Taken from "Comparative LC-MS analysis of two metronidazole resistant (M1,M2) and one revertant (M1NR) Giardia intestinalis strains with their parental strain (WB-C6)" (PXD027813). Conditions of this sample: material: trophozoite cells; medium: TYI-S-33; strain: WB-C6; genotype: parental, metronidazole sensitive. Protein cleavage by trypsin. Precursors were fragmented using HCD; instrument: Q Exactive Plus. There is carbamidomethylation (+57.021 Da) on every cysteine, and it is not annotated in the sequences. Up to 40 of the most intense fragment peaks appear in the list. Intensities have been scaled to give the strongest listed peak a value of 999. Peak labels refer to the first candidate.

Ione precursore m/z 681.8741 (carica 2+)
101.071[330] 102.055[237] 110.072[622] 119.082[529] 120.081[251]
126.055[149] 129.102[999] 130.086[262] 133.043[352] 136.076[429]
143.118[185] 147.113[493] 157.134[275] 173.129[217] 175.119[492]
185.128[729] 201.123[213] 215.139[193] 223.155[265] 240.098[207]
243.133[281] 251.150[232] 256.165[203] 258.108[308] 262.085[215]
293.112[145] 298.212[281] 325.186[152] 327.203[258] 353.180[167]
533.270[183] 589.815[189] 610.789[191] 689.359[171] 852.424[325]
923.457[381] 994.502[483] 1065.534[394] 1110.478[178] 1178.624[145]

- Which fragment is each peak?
  101.071 imm. Q; 102.055 imm. E; 136.076 imm. Y; 157.134 a2; 175.119 y1; 185.128 b2; 256.165 internal-ALA; 298.212 b3; 327.203 internal-ALAA; 533.270 y9^2; 589.815 y10^2; 689.359 y5; 852.424 y6; 923.457 y7; 994.502 y8; 1065.534 y9; 1178.624 y10

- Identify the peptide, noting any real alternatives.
  IALAAAYEEQKR
Certainty: 99%

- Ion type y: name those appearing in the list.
  y1, y5, y6, y7, y8, y9 and y10.

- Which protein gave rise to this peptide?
  Meiosis-specific nuclear structural protein 1 (GL50803_0016267, A8BS98, Giardia intestinalis), residues 318 to 329.

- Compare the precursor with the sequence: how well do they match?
  The deviation from the calculated m/z of 681.8724 is +2.4 ppm.

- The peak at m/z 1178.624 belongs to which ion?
  The ion observed at m/z 1178.624 is y10. It represents the last 10 residues (LAAAYEEQKR), charge 1+.